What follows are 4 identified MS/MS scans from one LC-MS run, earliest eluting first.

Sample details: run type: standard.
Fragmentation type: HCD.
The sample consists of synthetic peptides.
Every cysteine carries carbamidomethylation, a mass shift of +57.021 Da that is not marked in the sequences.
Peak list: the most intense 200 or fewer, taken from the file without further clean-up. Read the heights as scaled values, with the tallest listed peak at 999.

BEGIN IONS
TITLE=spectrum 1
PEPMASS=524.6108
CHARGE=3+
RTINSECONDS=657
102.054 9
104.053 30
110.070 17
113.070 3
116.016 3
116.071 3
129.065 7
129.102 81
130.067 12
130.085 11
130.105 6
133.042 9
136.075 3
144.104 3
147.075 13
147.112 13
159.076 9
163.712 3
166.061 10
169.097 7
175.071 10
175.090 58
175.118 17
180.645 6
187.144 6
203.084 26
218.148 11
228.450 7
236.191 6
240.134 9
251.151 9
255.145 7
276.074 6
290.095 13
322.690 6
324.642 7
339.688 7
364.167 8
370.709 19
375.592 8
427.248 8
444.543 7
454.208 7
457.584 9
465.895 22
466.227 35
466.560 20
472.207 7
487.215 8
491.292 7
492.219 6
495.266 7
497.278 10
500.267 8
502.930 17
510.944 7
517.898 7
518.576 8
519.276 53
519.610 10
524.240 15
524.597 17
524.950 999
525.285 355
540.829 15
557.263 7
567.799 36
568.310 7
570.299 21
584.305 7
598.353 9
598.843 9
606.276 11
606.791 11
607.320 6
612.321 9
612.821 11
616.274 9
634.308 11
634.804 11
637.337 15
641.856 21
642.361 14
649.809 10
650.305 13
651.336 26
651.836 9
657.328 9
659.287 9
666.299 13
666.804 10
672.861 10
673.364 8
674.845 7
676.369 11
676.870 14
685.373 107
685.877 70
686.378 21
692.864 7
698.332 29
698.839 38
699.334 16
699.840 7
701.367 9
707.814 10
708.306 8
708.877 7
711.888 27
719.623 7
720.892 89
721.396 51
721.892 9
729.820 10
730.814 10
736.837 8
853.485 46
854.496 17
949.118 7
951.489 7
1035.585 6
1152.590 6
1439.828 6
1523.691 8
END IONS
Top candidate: MASSDVKPKSVSHAK
Estimated confidence: 99%
Cleavages seen: 8 of 14; Order not fixed by the main ion series: S4-D5, P8-H13
Peak identities:
- 685.373: y13++
- 720.892: y14++
- 129.102: y1-H2O+
- 685.877: y13++ isotope
- 175.090: a2+
- 721.396: y14++ isotope
- 853.485: y8+
- 104.053: imm M
- 711.888: y14-H2O++
- 203.084: b2+
- 641.856: y12++
- 686.378: y13++ 2nd isotope
- 110.070: imm H
- 540.829: y10++
- 676.870: y13-H2O++ isotope
- 642.361: y12++ isotope
- 147.112: y1+
- 290.095: SSD internal
- 676.369: y13-H2O++
- 130.085: y1-NH3+
- 218.148: y2+
- 721.892: y14++ 2nd isotope
- 427.248: y8++
- 491.292: y9++
- 130.105: y1-H2O+ isotope

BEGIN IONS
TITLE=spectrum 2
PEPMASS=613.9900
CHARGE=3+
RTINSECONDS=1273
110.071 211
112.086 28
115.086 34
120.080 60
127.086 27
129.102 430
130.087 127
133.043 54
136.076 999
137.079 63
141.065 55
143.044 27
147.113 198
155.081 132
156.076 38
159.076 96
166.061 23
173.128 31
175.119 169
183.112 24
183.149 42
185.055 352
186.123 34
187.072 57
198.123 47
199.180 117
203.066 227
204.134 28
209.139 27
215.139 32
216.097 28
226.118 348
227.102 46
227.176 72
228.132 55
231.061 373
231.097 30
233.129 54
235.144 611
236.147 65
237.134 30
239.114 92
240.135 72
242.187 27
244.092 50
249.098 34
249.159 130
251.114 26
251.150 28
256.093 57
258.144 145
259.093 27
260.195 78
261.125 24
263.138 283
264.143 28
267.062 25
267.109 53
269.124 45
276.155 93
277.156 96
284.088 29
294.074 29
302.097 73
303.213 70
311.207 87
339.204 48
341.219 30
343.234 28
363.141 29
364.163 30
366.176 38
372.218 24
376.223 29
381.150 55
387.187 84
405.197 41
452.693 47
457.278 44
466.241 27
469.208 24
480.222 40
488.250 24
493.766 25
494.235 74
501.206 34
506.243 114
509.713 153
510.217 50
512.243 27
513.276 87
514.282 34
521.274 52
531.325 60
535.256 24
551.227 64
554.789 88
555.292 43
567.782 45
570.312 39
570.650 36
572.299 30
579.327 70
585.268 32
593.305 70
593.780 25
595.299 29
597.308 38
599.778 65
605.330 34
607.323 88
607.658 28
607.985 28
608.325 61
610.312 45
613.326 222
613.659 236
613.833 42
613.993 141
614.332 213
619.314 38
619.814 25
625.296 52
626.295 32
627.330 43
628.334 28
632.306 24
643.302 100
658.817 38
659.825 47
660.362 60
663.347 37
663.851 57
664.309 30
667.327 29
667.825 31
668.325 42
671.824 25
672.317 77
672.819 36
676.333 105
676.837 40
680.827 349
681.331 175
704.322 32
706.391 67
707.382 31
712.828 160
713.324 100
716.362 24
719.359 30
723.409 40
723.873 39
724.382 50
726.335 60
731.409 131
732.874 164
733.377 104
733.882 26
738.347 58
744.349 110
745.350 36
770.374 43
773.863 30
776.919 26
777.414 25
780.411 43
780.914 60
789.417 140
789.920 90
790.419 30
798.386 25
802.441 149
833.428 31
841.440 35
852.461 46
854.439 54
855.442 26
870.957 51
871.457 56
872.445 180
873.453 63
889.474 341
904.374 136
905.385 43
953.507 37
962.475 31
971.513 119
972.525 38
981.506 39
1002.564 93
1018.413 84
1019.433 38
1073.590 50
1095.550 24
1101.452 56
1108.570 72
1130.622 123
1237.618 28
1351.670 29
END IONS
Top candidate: VYLLNEHVKTHTEEK
Estimated confidence: 99%
Cleavages seen: 13 of 14; Order not fixed by the main ion series: V1-Y2
Peak identities:
- 136.076: imm Y
- 235.144: a2+
- 129.102: y1-H2O+
- 263.138: b2+
- 614.332: prec+++ isotope
- 110.071: imm H
- 147.113: y1+
- 872.445: y7+
- 732.874: y12++
- 258.144: y2-H2O+
- 613.993: prec+++
- 789.417: y13++
- 130.087: y1-NH3+
- 971.513: y8+
- 506.243: y4+
- 744.349: y6+
- 676.333: y11++
- 733.377: y12++ isotope
- 643.302: y5+
- 276.155: y2+
- 789.920: y13++ isotope
- 554.789: y9++
- 387.187: y3-H2O+
- 494.235: LNEH internal
- 1108.570: y9+
- 236.147: a2+ isotope
- 137.079: imm Y isotope
- 873.453: y7+ isotope
- 780.914: y13-H2O++ isotope
- 726.335: y6-H2O+
- 381.150: NEH internal
- 854.439: y7-H2O+
- 625.296: y5-H2O+
- 555.292: y9++ isotope
- 780.411: y13-H2O++
- 668.325: y11-NH3++ isotope
- 405.197: y3+
- 676.837: y11++ isotope
- 480.222: NEHV internal
- 723.873: y12-H2O++
- 366.176: EHV internal
- 619.314: y10++
- 972.525: y8+ isotope
- 953.507: y8-H2O+
- 745.350: y6+ isotope
- 626.295: y5-H2O+ isotope
- 667.825: y11-NH3++
- 790.419: y13++ 2nd isotope
- 341.219: LLN internal
- 364.163: y6-NH3++
- 363.141: NEH-H2O internal
- 376.223: b3+
- 667.327: y11-H2O++
- 1237.618: y10+
- 607.985: prec-H2O+++
- 264.143: b2+ isotope
- 733.882: y12++ 2nd isotope
- 855.442: y7-H2O+ isotope
- 619.814: y10++ isotope

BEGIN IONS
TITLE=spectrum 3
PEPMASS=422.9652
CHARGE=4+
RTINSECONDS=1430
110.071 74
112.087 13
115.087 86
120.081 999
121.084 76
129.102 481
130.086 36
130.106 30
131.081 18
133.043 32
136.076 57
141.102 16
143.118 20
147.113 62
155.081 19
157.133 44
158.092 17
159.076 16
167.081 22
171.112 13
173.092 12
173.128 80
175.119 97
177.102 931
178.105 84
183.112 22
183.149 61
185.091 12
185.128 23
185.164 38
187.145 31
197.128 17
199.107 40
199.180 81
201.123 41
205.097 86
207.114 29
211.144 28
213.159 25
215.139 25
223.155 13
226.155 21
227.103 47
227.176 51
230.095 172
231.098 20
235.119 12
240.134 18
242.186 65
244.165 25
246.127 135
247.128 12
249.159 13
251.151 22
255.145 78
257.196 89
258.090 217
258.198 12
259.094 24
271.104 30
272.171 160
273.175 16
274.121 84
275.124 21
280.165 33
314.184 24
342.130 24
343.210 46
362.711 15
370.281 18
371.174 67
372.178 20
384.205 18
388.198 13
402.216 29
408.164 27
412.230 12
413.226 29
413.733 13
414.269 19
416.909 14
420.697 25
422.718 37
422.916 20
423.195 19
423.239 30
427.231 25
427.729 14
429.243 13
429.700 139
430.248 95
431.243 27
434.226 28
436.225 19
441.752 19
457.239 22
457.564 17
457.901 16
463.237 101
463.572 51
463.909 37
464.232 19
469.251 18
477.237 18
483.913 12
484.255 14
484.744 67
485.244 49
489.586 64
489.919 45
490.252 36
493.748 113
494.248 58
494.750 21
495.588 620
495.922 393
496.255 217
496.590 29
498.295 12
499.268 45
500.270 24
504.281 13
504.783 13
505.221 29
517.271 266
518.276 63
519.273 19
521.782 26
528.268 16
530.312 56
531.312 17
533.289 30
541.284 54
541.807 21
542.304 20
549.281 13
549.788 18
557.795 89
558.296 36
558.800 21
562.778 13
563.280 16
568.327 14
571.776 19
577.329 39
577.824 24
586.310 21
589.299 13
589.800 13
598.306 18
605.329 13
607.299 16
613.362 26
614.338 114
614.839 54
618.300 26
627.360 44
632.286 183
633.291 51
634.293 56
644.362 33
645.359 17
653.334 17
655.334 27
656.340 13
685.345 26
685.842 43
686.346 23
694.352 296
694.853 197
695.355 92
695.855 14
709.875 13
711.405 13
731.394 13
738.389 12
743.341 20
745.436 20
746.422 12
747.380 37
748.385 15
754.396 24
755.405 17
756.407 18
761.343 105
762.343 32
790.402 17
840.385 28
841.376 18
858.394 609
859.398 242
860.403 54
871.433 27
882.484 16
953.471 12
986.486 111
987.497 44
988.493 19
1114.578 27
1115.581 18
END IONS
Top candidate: GFPCLKKPEDSSAPR
Estimated confidence: 99%
Cleavages seen: 11 of 14; Order not fixed by the main ion series: G1-F2, E9-D10
Peak identities:
- 120.081: imm F
- 177.102: a2+
- 495.588: y13+++
- 858.394: y8+
- 495.922: y13+++ isotope
- 694.352: y12++
- 517.271: y5+
- 859.398: y8+ isotope
- 258.090: PC internal
- 496.255: y13+++ 2nd isotope
- 694.853: y12++ isotope
- 230.095: PC-CO internal
- 272.171: y2+
- 429.700: y8++
- 246.127: CL-CO internal
- 614.338: y11++
- 493.748: y9++
- 986.486: y9+
- 761.343: y7+
- 463.237: y12+++
- 175.119: y1+
- 695.355: y12++ 2nd isotope
- 257.196: KK internal
- 557.795: y10++
- 205.097: b2+
- 274.121: CL internal
- 178.105: a2+ isotope
- 255.145: y2-NH3+
- 121.084: imm F isotope
- 484.744: y9-H2O++
- 371.174: PCL internal
- 242.186: LK internal
- 518.276: y5+ isotope
- 494.248: y9++ isotope
- 530.312: CLKK internal
- 614.839: y11++ isotope
- 860.403: y8+ 2nd isotope
- 463.572: y12+++ isotope
- 485.244: y9-H2O++ isotope
- 227.103: PE internal
- 343.210: y3+
- 499.268: PCLK internal
- 627.360: PCLKK internal
- 987.497: y9+ isotope
- 685.842: y12-NH3++
- 199.107: PE-CO internal
- 463.909: y12+++ 2nd isotope
- 558.296: y10++ isotope
- 133.043: imm C(cam)
- 762.343: y7+ isotope
- 496.590: y13+++ 3rd isotope
- 402.216: CLK internal
- 840.385: y8-H2O+
- 1114.578: y10+
- 685.345: b6-H2O+
- 420.697: y8-H2O++
- 500.270: PCLK internal isotope
- 342.130: PED internal
- 259.094: PC internal isotope
- 686.346: y12-NH3++ isotope
- 275.124: CL internal isotope
- 558.800: y10++ 2nd isotope
- 494.750: y9++ 2nd isotope
- 226.155: KP internal
- 372.178: PCL internal isotope
- 231.098: PC-CO internal isotope
- 988.493: y9+ 2nd isotope
- 131.081: SA-CO internal
- 370.281: LKK internal
- 1115.581: y10+ isotope
- 531.312: CLKK internal isotope
- 158.092: y1-NH3+
- 159.076: SA internal
- 273.175: y2+ isotope
- 695.855: y12++ 3rd isotope
- 549.281: y10-NH3++
- 605.329: y11-H2O++
- 112.087: imm R-NH3
- 412.230: y4-H2O+
- 247.128: CL-CO internal isotope
- 258.198: KK internal isotope

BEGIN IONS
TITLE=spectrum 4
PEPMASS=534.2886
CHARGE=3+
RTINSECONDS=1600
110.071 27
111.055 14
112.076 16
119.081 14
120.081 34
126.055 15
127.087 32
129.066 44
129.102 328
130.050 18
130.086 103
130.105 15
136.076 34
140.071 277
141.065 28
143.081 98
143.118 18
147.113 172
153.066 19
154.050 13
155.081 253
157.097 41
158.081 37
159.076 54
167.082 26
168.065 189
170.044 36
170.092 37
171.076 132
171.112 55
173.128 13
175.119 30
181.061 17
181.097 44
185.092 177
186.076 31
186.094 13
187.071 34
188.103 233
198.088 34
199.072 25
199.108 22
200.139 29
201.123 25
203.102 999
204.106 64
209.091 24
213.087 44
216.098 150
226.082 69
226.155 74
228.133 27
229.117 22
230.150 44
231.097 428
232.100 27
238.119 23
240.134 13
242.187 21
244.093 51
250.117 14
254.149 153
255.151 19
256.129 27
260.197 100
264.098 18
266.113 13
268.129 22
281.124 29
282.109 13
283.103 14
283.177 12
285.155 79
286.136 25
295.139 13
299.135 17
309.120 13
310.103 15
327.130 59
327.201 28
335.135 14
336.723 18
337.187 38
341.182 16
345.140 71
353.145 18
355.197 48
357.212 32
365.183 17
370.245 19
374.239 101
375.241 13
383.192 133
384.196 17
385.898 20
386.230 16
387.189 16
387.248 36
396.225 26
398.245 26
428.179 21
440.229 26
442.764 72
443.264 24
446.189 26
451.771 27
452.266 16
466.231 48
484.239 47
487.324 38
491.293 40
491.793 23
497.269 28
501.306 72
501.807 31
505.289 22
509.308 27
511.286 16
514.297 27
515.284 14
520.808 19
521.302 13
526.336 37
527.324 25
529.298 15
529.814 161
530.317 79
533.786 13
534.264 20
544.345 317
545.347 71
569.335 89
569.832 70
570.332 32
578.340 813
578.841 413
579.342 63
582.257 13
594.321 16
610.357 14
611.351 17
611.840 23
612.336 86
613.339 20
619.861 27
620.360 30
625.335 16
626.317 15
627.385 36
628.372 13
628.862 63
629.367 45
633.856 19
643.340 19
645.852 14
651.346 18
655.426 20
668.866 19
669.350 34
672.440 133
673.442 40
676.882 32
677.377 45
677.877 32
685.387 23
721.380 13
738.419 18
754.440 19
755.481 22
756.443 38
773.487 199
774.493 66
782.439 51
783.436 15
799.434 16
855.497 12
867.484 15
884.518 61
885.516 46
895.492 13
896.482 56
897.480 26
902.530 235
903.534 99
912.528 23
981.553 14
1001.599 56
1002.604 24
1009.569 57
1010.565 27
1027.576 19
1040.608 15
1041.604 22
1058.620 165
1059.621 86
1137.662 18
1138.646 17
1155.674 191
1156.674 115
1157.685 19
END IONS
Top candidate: TENTPGVETKGLNLK
Estimated confidence: 99%
Cleavages seen: 13 of 14; Order not fixed by the main ion series: T1-E2
Peak identities:
- 203.102: a2+
- 578.340: y11++
- 231.097: b2+
- 578.841: y11++ isotope
- 129.102: y1-H2O+
- 544.345: y5+
- 155.081: PG internal
- 902.530: y8+
- 188.103: NT-CO internal
- 773.487: y7+
- 1155.674: y11+
- 147.113: y1+
- 1058.620: y10+
- 529.814: y10++
- 254.149: PGV internal
- 216.098: NT internal
- 383.192: PGVE internal
- 672.440: y6+
- 1156.674: y11+ isotope
- 130.086: y1-NH3+
- 374.239: y3+
- 260.197: y2+
- 903.534: y8+ isotope
- 569.335: y11-H2O++
- 612.336: PGVETK internal
- 1059.621: y10+ isotope
- 285.155: GLN internal
- 530.317: y10++ isotope
- 501.306: y9++
- 442.764: y8-H2O++
- 345.140: b3+
- 545.347: y5+ isotope
- 569.832: y11-H2O++ isotope
- 226.082: EN-H2O internal
- 774.493: y7+ isotope
- 204.106: a2+ isotope
- 628.862: y12++
- 579.342: y11++ 2nd isotope
- 884.518: y8-H2O+
- 327.130: b3-H2O+
- 1001.599: y9+
- 171.112: GL internal
- 244.093: EN internal
- 355.197: TPGV internal
- 484.239: PGVET internal
- 885.516: y8-H2O+ isotope
- 629.367: y12++ isotope
- 677.377: y13-NH3++
- 181.097: TP-H2O internal
- 230.150: TK internal
- 213.087: b2-H2O+
- 157.097: GV internal
- 673.442: y6+ isotope
- 487.324: y4+
- 387.248: y7++
- 198.088: NT-H2O internal
- 127.087: PG-CO internal
- 677.877: y13-NH3++ isotope
- 357.212: y3-NH3+
- 676.882: y13-H2O++
- 570.332: y11-H2O++ 2nd isotope
- 501.807: y9++ isotope
- 620.360: y12-H2O++ isotope
- 200.139: LN-CO internal
- 232.100: b2+ isotope
- 619.861: y12-H2O++
- 451.771: y8++
- 256.129: TPG internal
- 228.133: LN internal
- 446.189: b4+
- 201.123: VE-CO internal
- 443.264: y8-H2O++ isotope
- 1002.604: y9+ isotope
- 238.119: TPG-H2O internal
- 755.481: y7-H2O+
- 199.108: TP internal
- 229.117: VE internal
- 428.179: b4-H2O+
- 242.187: y2-H2O+
- 613.339: PGVETK internal isotope
- 1157.685: y11+ 2nd isotope
- 255.151: PGV internal isotope
- 520.808: y10-H2O++
- 1137.662: y11-H2O+
- 143.118: GL-CO internal
- 336.723: y6++
- 384.196: PGVE internal isotope
- 1138.646: y11-NH3+
- 387.189: GVET internal
- 1040.608: y10-H2O+
- 130.105: y1-H2O+ isotope
- 375.241: y3+ isotope
- 582.257: b6-H2O+
- 521.302: y10-NH3++